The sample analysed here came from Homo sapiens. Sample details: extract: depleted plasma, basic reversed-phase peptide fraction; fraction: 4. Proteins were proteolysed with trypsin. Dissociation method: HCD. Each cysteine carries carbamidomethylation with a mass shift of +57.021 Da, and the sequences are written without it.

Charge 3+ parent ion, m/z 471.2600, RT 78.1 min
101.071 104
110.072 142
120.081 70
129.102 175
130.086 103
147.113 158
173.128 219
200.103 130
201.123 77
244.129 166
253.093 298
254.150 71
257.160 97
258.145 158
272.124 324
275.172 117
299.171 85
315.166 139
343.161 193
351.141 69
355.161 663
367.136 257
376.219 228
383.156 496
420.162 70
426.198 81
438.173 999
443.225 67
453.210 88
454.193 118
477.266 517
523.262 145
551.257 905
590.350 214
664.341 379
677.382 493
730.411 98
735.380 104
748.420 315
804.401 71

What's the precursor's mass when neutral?
1410.758 Da, which is the difference m/z − 1.00728 multiplied by 3.

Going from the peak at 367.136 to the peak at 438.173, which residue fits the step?
Gap: 71.037 | Match: alanine (A) | Residue mass: 71.037

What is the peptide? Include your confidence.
{"N[+0.9840]HNALLASLTTQK": "90%"}

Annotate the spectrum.
y_1 at 147.113 | y_2 at 275.172 | y_3 at 376.219 | y_4 at 477.266 | y_5 at 590.350 | y_6 at 677.382 | y_7 at 748.420 | b_2 at 253.093 | b_3 at 367.136 | b_4 at 438.173 | b_5 at 551.257 | b_6 at 664.341 | b_7 at 735.380 | y_1-H2O at 129.102 | y_1-NH3 at 130.086 | y_2-H2O at 257.160 | y_2-NH3 at 258.145 | y_7-H2O at 730.411 | b_4-H2O at 420.162 | b_8-H2O at 804.401 | a_5 at 523.262 | int(SL-CO) at 173.128 | int(SL) at 201.123 | int(NAL) at 299.171 | Imm-Q at 101.071 | Imm-H at 110.072

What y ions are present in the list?
y1, y2, y3, y4, y5, y6 and y7.

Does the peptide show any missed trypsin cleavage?
No site was missed.